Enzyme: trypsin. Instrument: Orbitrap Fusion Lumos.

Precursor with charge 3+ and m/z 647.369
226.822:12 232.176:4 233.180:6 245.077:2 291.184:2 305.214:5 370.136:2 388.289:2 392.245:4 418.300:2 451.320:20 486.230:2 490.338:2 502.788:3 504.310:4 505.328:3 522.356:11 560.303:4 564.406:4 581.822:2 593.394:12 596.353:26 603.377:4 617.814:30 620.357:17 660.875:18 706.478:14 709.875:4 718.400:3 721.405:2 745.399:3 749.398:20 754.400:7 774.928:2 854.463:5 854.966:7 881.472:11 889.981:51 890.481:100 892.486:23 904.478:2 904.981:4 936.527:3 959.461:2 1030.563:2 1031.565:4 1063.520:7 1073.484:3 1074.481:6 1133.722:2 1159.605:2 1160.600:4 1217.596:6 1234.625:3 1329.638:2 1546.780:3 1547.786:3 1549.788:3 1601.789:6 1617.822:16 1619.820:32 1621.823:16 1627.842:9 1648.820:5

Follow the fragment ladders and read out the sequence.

The precursor is at m/z 647.369, its charge is 3+, and its neutral mass is 1939.085 Da.

y series, read from the C-terminus, starting from water plus a proton (19.018):
y1 451.320: +432.302 = K(+304.21)
y2 522.356: +71.036 = A
y3 593.394: +71.038 = A
y4 706.478: +113.084 = L/I
y6 936.527: +230.049 = tentatively D + D
Subtract the last y ion from the whole peptide (MH+): 1003.57 = an unassigned stretch

b series (read from the N-terminus; start 1.007, a proton):
b1 392.245: +391.238 = S with the terminal +304.21
b2 505.328: +113.083 = L/I
b3 620.357: +115.029 = D
b4 749.398: +129.041 = E
b(n) 1234.625: +485.227 = an unassigned stretch

Joining the ladders at b 749.398 and y 936.527: 255.17 = a gap, perhaps R + V

Putting the steps together: [TMTpro]-SLDE(255.17 Da)(230.049 Da)LAAK[TMTpro]. This is not a full sequence. I and L are not distinguished.

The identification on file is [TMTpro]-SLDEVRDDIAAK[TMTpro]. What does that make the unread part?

Gap 255.17 -> VR (255.170)
Gap 230.049 -> DD (230.054)
Peptide mass: 1939.087 Da (calculated).

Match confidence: 99%
Matched peaks:
617.814	b8(2+)
596.353	y8(2+)
749.398	b4
451.320	y1
660.875	y9(2+)
620.357	b3
706.478	y4
593.394	y3
522.356	y2
1217.596	b8-17
305.214	intact tag
709.875	b10(2+)
560.303	b7(2+)
392.245	b1
502.788	b6(2+)
745.399	b11(2+)
1234.625	b8
936.527	y6
505.328	b2
721.405	a4
774.928	y11(2+)
486.230	internal VRDD